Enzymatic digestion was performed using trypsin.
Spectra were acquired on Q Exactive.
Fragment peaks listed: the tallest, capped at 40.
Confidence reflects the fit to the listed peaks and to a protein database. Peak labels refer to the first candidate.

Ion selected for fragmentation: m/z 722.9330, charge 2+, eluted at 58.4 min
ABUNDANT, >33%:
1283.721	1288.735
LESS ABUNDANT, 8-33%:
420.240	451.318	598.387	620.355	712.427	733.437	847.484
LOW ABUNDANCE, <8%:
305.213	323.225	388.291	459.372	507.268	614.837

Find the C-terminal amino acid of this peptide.
Lysine, i.e. K.

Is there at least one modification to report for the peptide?
Yes, a TMTpro tag on the N-terminus and a TMTpro tag on K7.

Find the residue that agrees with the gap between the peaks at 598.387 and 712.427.
The residue mass of asparagine (N) is 114.043, which matches the gap of 114.040.

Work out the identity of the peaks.
y1 451.32 | y2 598.39 | y3 712.43 | b1 420.24 | b2 507.27 | b3 620.36 | b4 733.44 | b5 847.48 | cleaved tag 305.21

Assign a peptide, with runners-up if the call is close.
#1 (tmtpro)-DSLINFK(tmtpro), 0.99

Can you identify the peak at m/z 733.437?
The ion b4 gives the peak at m/z 733.437; it corresponds to the first 4 residues (DSLI), charge 1+.